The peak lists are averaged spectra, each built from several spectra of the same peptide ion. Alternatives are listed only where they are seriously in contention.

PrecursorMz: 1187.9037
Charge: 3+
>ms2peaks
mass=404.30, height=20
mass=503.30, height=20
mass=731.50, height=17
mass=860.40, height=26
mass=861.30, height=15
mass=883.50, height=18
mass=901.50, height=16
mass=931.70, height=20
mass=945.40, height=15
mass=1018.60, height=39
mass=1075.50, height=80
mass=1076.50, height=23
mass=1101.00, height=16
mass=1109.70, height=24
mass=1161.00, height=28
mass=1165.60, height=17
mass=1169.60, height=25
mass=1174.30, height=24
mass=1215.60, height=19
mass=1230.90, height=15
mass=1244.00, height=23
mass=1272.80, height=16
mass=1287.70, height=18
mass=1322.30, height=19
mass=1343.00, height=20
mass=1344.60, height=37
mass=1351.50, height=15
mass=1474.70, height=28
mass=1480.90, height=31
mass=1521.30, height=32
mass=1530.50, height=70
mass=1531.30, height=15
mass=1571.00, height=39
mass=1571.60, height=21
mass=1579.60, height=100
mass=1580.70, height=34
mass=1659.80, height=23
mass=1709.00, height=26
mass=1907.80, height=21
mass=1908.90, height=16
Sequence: ASGATLLSSLSNLEGEETFESSYLGSAEEVVQEK, 0.99
Monoisotopic mass: 3560.6894 Da
Protein: T-complex protein 1 subunit alpha (cct1, O94501)
Residues: 327-360
Residues the ladder does not order: A1-L7, S8-L10, G15-E17, T18-F19, E20-L24, Q32-K34
Ions assigned:
1579.60  b31^2
1075.50  y10
1530.50  b30^2 or b16
1571.00  b31-H2O^2
1018.60  y9
1344.60  b14
1521.30  b30-H2O^2
1480.90  b29^2
1474.70  y27^2
860.40  y7
1109.70  y20^2
1174.30  y21^2
1076.50  y10 iso1
1244.00  b24^2
1659.80  b17
1907.80  b19
931.70  y8
404.30  y3
503.30  y4
1322.30  y24-H2O^2
1215.60  b13
1287.70  y23^2
883.50  b10-H2O
731.50  y6
1908.90  b19 iso1
1101.00  y20-NH3^2 or y20-H2O^2
901.50  b10
1272.80  b25^2
861.30  y7 iso1
945.40  b19-H2O^2
1351.50  y12 or b27^2
1230.90  y22^2

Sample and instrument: The sample derives from Schizosaccharomyces pombe. Fragmentation was carried out by CID. Expect fragment mass errors of up to 0.5 m/z.